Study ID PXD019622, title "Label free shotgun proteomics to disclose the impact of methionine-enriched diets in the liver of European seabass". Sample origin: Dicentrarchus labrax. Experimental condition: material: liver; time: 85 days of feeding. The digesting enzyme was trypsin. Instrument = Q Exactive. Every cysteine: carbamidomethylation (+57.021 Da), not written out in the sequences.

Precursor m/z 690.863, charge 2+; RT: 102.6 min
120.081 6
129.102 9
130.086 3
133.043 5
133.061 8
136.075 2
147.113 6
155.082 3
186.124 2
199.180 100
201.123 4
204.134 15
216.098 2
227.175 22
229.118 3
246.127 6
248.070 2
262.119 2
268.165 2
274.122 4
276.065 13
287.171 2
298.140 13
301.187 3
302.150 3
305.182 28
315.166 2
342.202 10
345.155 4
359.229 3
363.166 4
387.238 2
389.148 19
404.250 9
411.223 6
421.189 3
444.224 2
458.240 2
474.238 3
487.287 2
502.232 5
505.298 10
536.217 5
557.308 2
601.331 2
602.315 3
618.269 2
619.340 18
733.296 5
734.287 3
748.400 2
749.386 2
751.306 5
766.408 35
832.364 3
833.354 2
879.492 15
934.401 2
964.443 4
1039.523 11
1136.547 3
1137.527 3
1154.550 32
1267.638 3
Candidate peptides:
* IIDCLFNTVTGK | 0.99
Modifications: only the fixed ones | Formula: C61H101N15O19S | Theoretical neutral mass: 1379.7119 Da | Species: Dicentrarchus labrax | Measured neutral mass: 1379.711 Da
Ion assignments:
120.081 6 immonium F
129.102 9 y1-H2O
130.086 3 y1-NH3
133.043 5 immonium C(cam)
133.061 8 unknown
136.075 2 unknown
147.113 6 y1
155.082 3 unknown
186.124 2 y2-H2O
199.180 100 a2
201.123 4 internal-TV
204.134 15 y2
216.098 2 internal-NT
227.175 22 b2
229.118 3 internal-ID
246.127 6 internal-CL-CO
248.070 2 internal-DC-CO
262.119 2 internal-FN
268.165 2 unknown
274.122 4 internal-CL
276.065 13 internal-DC
287.171 2 y3-H2O
298.140 13 unknown
301.187 3 unknown
302.150 3 unknown
305.182 28 y3
315.166 2 internal-NTV
342.202 10 b3
345.155 4 internal-FNT-H2O
359.229 3 unknown
363.166 4 internal-FNT
387.238 2 unknown
389.148 19 internal-IDC
404.250 9 y4
411.223 6 unknown
421.189 3 internal-CLF
444.224 2 unknown
458.240 2 unknown
474.238 3 a4
487.287 2 y5-H2O
502.232 5 b4
505.298 10 y5
536.217 5 internal-DCLF
557.308 2 unknown
601.331 2 y6-H2O
602.315 3 y6-NH3
618.269 2 unknown
619.340 18 y6
733.296 5 unknown
734.287 3 unknown
748.400 2 y7-H2O
749.386 2 y7-NH3
751.306 5 unknown
766.408 35 y7
832.364 3 unknown
833.354 2 unknown
879.492 15 y8
934.401 2 unknown
964.443 4 unknown
1039.523 11 y9
1136.547 3 y10-H2O
1137.527 3 y10-NH3
1154.550 32 y10
1267.638 3 y11